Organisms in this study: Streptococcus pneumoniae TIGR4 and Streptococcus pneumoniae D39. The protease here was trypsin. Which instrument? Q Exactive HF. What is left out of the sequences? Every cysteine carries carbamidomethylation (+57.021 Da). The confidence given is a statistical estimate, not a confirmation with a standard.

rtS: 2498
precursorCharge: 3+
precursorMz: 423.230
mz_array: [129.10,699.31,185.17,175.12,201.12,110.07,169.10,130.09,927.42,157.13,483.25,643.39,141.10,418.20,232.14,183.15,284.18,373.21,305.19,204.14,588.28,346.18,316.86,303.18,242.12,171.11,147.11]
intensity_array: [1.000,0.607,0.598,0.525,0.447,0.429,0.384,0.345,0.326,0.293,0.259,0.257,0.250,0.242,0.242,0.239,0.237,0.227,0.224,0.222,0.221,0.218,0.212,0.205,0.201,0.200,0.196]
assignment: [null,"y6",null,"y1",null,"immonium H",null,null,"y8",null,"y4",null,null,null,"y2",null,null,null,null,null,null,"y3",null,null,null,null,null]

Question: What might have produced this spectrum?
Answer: KVIDISEHNGR - 99%

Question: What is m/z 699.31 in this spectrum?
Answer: m/z: 699.31 | Ion: y6 | Description: the last 6 residues (SEHNGR), charge 1+